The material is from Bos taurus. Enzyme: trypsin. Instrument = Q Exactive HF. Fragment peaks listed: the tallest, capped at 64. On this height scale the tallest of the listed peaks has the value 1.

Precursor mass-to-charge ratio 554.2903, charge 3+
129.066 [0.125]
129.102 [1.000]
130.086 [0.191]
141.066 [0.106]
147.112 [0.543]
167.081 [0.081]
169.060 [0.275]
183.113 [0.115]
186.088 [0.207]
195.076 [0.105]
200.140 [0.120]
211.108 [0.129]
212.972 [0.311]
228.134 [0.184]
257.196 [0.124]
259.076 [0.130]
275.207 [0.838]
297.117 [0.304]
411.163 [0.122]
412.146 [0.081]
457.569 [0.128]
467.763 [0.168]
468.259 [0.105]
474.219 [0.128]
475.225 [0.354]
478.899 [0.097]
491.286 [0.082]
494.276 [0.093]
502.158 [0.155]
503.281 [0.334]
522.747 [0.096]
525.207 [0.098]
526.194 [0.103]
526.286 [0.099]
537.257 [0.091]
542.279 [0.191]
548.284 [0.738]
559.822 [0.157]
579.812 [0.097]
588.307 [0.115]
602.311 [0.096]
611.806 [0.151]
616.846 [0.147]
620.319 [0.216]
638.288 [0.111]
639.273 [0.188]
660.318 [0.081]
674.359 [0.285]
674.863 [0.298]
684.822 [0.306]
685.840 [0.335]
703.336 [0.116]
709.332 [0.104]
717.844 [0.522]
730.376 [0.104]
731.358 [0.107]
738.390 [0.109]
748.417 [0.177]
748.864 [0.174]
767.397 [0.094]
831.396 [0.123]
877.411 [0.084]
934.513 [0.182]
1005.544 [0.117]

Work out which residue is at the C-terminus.
K, that is, lysine.

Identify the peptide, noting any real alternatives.
QGQDNLASVKETDKK
Certainty: very strong

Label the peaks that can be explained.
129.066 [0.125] [?]
129.102 [1.000] [y1-H2O]
130.086 [0.191] [y1-NH3]
141.066 [0.106] [?]
147.112 [0.543] [y1]
167.081 [0.081] [?]
169.060 [0.275] [b2-NH3]
183.113 [0.115] [?]
186.088 [0.207] [b2]
195.076 [0.105] [?]
200.140 [0.120] [int NL-CO]
211.108 [0.129] [?]
212.972 [0.311] [?]
228.134 [0.184] [int NL]
257.196 [0.124] [y2-H2O]
259.076 [0.130] [?]
275.207 [0.838] [y2]
297.117 [0.304] [b3-NH3]
411.163 [0.122] [b4-H2O]
412.146 [0.081] [b4-NH3]
457.569 [0.128] [?]
467.763 [0.168] [y8 2+]
468.259 [0.105] [?]
474.219 [0.128] [int KETD]
475.225 [0.354] [?]
478.899 [0.097] [?]
491.286 [0.082] [y4]
494.276 [0.093] [y9-H2O 2+]
502.158 [0.155] [?]
503.281 [0.334] [y9 2+]
522.747 [0.096] [?]
525.207 [0.098] [b5-H2O]
526.194 [0.103] [b5-NH3]
526.286 [0.099] [?]
537.257 [0.091] [?]
542.279 [0.191] [?]
548.284 [0.738] [p-H2O 3+]
559.822 [0.157] [y10 2+]
579.812 [0.097] [?]
588.307 [0.115] [?]
602.311 [0.096] [y5-H2O]
611.806 [0.151] [?]
616.846 [0.147] [y11 2+]
620.319 [0.216] [y5]
638.288 [0.111] [b6-H2O]
639.273 [0.188] [b6-NH3]
660.318 [0.081] [?]
674.359 [0.285] [y12 2+]
674.863 [0.298] [y12 2+ isotope]
684.822 [0.306] [b13-H2O 2+]
685.840 [0.335] [?]
703.336 [0.116] [?]
709.332 [0.104] [b7-H2O]
717.844 [0.522] [?]
730.376 [0.104] [?]
731.358 [0.107] [?]
738.390 [0.109] [y13 2+]
748.417 [0.177] [y6]
748.864 [0.174] [b14-H2O 2+]
767.397 [0.094] [?]
831.396 [0.123] [?]
877.411 [0.084] [?]
934.513 [0.182] [y8]
1005.544 [0.117] [y9]

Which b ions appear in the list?
b2.

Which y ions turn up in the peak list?
y1, y2, y4, y5, y6, y8, y9, y10, y11, y12 and y13.